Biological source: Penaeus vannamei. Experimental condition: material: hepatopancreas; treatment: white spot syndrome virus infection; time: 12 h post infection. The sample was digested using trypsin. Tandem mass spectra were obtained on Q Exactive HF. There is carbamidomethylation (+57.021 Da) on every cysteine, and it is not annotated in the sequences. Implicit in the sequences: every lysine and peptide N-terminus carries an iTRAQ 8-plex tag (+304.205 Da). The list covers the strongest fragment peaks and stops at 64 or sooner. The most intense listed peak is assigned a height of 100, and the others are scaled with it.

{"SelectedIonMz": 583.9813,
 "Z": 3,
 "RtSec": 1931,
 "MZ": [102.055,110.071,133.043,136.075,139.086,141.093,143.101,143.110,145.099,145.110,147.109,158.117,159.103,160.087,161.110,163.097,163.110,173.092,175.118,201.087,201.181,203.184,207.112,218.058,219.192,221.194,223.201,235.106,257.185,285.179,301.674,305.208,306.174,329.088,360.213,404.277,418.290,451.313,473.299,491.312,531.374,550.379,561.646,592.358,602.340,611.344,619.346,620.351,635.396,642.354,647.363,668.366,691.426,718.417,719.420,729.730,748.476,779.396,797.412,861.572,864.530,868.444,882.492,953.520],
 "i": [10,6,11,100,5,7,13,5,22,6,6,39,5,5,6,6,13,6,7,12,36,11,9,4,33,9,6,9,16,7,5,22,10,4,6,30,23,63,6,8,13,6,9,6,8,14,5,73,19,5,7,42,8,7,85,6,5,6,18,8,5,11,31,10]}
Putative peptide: VSEVYAEGCK
Match probability: 99%
Also possible: none found
Modifications: only the fixed ones; Elemental formula: C62[13C]14H124N18[15N]2O24S; Share of listed intensity explained: 60%; Precursor neutral mass: 1748.922 Da; Stretches of unproven order: none
Peak annotations: y1 451.313, y2 611.344, y2²⁺ 306.174, y3 668.366, y4 797.412, y5 868.444, b1 404.277, b2 491.312, b3 620.351, b4 719.420, b5 882.492, b6 953.520, y4-H2O 779.396, b2-H2O 473.299, b3-H2O 602.340, a3 592.358, a4 691.426, int AE-CO 173.092, int AE 201.087, int YA-CO 207.112, int GC 218.058, int YA 235.106, imm. E 102.055, imm. C(cam) 133.043, imm. Y 136.075, intact tag 305.208